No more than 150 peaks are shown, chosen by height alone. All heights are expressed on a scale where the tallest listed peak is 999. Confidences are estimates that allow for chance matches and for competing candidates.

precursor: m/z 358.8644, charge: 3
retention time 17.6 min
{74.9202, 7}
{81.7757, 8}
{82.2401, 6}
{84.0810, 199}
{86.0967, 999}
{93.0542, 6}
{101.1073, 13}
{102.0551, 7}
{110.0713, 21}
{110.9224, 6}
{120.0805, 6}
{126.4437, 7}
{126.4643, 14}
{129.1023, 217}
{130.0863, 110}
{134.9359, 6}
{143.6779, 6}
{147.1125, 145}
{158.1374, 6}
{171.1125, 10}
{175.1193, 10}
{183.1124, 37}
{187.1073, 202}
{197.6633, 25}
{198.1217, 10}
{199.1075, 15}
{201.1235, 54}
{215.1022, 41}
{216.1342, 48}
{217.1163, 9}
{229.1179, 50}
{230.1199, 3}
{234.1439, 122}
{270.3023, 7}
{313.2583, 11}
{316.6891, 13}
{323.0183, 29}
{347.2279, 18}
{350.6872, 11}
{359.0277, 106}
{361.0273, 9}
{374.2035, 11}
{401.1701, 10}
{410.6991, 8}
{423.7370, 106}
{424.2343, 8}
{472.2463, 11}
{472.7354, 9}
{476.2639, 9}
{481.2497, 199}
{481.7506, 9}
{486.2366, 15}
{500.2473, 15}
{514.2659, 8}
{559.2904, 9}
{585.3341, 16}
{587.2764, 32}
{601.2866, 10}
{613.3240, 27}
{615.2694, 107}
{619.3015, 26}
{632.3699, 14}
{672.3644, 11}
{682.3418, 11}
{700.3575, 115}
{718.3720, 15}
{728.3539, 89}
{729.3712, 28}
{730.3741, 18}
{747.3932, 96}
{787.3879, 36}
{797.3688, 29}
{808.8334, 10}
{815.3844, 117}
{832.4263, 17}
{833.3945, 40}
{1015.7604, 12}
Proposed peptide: IDVDRELSK (prob. 99%)
Modifications: none; Molecular formula: C45H79N13O17; Theoretical neutral mass: 1073.5717 Da; Precursor mass error: -0.3 ppm; Matched intensity: 75%; Backbone bonds with an ion: 7 of 8; Taxon: Sordaria macrospora; Observed mass: 1073.571 Da; Residues the ladder does not order: R5-E6
Marked peaks: 84.0810 (imm(K-NH3)), 86.0967 (imm(L/I)), 101.1073 (imm(K)), 102.0551 (imm(E)), 129.1023 (y1-H2O), 130.0863 (y1-NH3), 147.1125 (y1), 187.1073 (int DV-CO), 201.1235 (a2), 215.1022 (int DV), 216.1342 (y2-H2O), 217.1163 (y2-NH3), 229.1179 (b2), 230.1199 (b2 isotope), 234.1439 (y2), 316.6891 (y5++), 347.2279 (y3), 374.2035 (y6++), 423.7370 (y7++), 424.2343 (y7++ isotope), 472.2463 (y8-H2O++), 472.7354 (y8-NH3++), 481.2497 (y8++), 481.7506 (y8++ isotope), 500.2473 (int VDRE), 632.3699 (y5), 700.3575 (a6), 728.3539 (b6), 747.3932 (y6)

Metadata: The sample was obtained from Sordaria macrospora. Sample conditions: strain: R19027 (wild type); genotype: wild type; genome: PRJNA391581; material: mycelium; time: 7 days; medium: BMM liquid medium; method: trypsin digestion, pH 8. Peptides were generated by digestion with trypsin.